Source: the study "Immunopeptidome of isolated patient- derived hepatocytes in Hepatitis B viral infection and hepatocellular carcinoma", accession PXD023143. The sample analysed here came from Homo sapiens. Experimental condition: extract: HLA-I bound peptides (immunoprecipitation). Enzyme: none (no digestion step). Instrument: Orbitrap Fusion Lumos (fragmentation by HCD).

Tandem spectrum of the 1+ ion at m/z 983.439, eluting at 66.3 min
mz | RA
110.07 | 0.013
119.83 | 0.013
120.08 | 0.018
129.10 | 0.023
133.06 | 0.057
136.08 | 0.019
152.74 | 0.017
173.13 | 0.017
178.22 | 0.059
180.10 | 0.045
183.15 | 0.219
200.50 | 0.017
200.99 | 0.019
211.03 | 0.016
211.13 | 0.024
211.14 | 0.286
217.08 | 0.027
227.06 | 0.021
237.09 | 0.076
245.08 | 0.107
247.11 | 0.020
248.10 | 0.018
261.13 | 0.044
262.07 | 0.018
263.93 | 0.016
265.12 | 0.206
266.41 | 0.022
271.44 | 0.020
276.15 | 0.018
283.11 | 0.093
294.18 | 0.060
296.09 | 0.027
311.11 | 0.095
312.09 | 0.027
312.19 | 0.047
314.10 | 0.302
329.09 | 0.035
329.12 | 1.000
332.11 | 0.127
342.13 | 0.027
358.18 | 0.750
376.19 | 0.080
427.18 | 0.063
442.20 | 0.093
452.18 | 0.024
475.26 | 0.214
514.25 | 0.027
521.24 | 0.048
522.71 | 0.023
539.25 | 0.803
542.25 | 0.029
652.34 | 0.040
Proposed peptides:
- DESIPIM[+15.9949]Y (very strong)
Molecular formula: C43H66N8O16S
Theoretical neutral mass: 982.4317 Da
Matched intensity: 76%
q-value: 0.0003
Protein: ZZ-type zinc finger-containing protein 3 (ZZZ3, Q8IYH5)
Protein positions: 779-786
Precursor neutral mass: 982.432 Da
Residues the ladder does not order: D1-E2, M7-Y8
Marked peaks: 136.08 -> imm. Y, 183.15 -> internal IP-CO, 211.14 -> internal IP, 217.08 -> a2, 245.08 -> b2, 261.13 -> internal IM[+15.9949], 265.12 -> y2-CH4SO, 311.11 -> y2-H2O, 329.12 -> y2, 332.11 -> b3, 358.18 -> internal PIM[+15.9949], 427.18 -> b4-H2O, 442.20 -> y3, 475.26 -> y4-CH4SO, 514.25 -> a5, 521.24 -> y4-H2O, 539.25 -> y4, 542.25 -> b5, 652.34 -> y5